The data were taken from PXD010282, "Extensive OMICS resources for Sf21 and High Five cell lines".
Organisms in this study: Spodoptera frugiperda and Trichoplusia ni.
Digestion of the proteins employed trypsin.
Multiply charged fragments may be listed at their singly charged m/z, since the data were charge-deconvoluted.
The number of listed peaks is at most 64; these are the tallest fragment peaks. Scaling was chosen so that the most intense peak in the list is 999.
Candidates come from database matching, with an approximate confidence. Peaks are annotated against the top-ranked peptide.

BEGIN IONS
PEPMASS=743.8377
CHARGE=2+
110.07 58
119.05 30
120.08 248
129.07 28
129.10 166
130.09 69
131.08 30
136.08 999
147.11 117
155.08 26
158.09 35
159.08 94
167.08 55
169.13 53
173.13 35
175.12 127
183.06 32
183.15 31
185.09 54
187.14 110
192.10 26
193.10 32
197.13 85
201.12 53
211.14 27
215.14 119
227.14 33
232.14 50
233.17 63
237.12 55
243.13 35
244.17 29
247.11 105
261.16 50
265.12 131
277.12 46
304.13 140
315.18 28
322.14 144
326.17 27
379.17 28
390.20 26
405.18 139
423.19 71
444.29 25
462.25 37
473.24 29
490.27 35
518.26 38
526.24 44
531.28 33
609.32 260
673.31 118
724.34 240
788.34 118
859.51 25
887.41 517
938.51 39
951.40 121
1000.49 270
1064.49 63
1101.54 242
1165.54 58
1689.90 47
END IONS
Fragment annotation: 120.08 F immonium; 131.08 a_2; 136.08 Y immonium; 158.09 y_1-NH3; 159.08 b_2; 175.12 y_1; 187.14 int TL-CO; 197.13 int TL-H2O; 215.14 int TL; 232.14 y_2; 237.12 int YT-CO; 247.11 int YT-H2O; 265.12 int YT; 304.13 b_3-H2O; 315.18 y_3-CH4SO; 322.14 b_3; 379.17 y_3; 405.18 b_4-H2O; 423.19 b_4; 462.25 y_4-CH4SO; 518.26 b_5-H2O; 526.24 y_4; 609.32 y_5-CH4SO; 673.31 y_5; 724.34 y_6-CH4SO; 788.34 y_6; 887.41 y_7-CH4SO; 951.40 y_7; 1000.49 y_8-CH4SO; 1064.49 y_8; 1101.54 y_9-CH4SO; 1165.54 y_9
Likeliest peptide: TGYTLYDFFM(ox)GR [0.99]
PTMs: oxidation on M10; Error: +0.7 ppm; Share of listed intensity explained: 77%; Bond coverage: 10 of 11; Observed mass: 1485.661 Da; Order not shown by the fragments: T1-G2